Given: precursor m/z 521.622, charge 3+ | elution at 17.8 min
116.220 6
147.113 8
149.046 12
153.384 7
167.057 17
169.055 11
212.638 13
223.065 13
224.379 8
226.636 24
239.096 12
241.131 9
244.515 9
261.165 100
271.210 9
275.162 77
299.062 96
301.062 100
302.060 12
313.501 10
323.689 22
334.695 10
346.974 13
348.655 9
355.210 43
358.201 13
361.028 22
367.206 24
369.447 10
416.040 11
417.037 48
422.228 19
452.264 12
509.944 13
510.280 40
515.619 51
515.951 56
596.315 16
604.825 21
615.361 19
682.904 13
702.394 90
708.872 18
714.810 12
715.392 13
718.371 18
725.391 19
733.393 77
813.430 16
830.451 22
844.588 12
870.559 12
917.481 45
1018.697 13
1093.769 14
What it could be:
1. PTRPPPSQSSRPQK (0.99)
PTMs: none
Chemical formula: C66H111N23O21
Monoisotopic mass: 1561.8325 Da
Matched intensity: 48%
Backbone bonds with an ion: 9 of 13
Protein match: Ankyrin repeat domain-containing protein 55 (ANKRD55, Q3KP44)
Residues: 325-338
Taxon: Homo sapiens
Observed mass: 1561.844 Da
Residues whose order the peaks leave open: P1-R3, S10-R11, P12-Q13
Assignments: {"y1": 147.113, "y5": 615.361, "y6": 702.394, "y7": 830.451, "y8": 917.481, "y11++": 604.825, "b3": 355.210, "b4": 452.264, "b4++": 226.636, "b5++": 275.162, "b6++": 323.689, "b7": 733.393, "b7++": 367.206, "b11++": 596.315, "b13++": 708.872, "y7-NH3": 813.430, "b7-H2O": 715.392, "b7-H2O++": 358.201, "b8-H2O++": 422.228, "parent-H2O+++": 515.619, "parent-NH3+++": 515.951}

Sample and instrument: The sample analysed here came from Homo sapiens. The peptide ions were fragmented by HCD.